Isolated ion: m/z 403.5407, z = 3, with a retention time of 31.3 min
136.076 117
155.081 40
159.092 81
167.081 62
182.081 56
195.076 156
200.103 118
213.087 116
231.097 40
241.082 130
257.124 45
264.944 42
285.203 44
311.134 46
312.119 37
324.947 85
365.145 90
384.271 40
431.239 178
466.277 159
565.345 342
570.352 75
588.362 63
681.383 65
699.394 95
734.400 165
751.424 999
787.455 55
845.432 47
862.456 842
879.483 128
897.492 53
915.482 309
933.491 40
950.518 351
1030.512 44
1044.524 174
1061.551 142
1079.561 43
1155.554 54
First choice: EEAQWVRKY
Confidence in the match: 99%
Other contenders: n/a
Modifications: none
Elemental formula: C55H81N15O16
From protein: Serine protease FAM111B (FAM111B, Q6SJ93)
Measured neutral mass: 1207.600 Da
Fragment assignments: 136.076 = imm(Y), 159.092 = imm(W), 182.081 = y1, 200.103 = AQ internal, 231.097 = a2, 241.082 = b2-H2O, 285.203 = RK internal, 312.119 = b3-H2O, 384.271 = VRK internal, 466.277 = y3, 565.345 = y4, 570.352 = WVRK internal, 734.400 = y5-NH3, 751.424 = y5, 862.456 = y6-NH3, 879.483 = y6, 933.491 = y7-NH3, 950.518 = y7, 1061.551 = y8-H2O, 1079.561 = y8

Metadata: Sample source (organism): Homo sapiens. Sample details: strain: C8166; material: T cell line cells; treatment: uninfected; extract: HLA class I-bound peptides (W6/32 immunoprecipitation). Undigested sample; no protease applied. Data acquired on Orbitrap Fusion Lumos.